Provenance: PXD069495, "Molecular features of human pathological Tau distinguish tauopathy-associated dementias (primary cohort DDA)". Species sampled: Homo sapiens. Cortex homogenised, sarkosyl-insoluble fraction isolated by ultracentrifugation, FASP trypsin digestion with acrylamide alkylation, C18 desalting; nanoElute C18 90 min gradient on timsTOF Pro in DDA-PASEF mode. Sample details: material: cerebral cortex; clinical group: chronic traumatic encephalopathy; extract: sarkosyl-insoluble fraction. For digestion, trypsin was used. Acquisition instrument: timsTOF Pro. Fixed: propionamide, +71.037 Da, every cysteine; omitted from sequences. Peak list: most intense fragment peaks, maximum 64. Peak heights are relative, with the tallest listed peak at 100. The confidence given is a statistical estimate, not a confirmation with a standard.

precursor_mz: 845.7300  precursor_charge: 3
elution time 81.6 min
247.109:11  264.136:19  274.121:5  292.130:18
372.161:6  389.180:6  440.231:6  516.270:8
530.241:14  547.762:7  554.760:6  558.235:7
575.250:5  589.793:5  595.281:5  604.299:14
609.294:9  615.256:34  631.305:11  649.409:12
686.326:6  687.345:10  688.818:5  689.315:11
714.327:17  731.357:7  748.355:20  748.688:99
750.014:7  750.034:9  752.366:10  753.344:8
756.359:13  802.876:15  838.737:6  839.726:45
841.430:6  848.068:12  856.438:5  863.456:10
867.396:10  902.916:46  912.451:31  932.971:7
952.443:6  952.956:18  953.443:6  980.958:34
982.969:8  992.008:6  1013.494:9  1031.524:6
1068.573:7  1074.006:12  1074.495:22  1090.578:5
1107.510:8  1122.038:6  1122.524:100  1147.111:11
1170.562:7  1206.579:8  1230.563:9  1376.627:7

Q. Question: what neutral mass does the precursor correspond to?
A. The expression (m/z − 1.00728) × 3 evaluates to 2534.168 Da.

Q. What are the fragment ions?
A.
  649.409 y_5+
  631.305 y_10++
  1376.627 y_11+ +N(deam)
  688.818 y_11++
  753.344 y_12++ +E
  802.876 y_13++ +V
  867.396 y_14++ +E
  902.916 y_15++ +A
  952.443 y_16++ +V
  980.958 y_17++ +G
  1074.006 y_18++ +W
  1122.524 y_19++ +P
  748.688 y_19+++
  292.130 b_2+ +QY
  389.180 b_3+ +P
  731.357 b_6+ +WGV
  274.121 b_2-H2O+
  372.161 b_3-NH3+
  558.235 b_4-NH3+
  615.256 b_5-NH3+
  714.327 b_6-NH3+
  264.136 a_2+
  839.726 prec-H2O+++
  440.231 int. PWGV

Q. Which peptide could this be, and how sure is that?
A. QYPWGVAEVEN(deam)GEHCDFTILR
Confidence in the match: very strong, 98%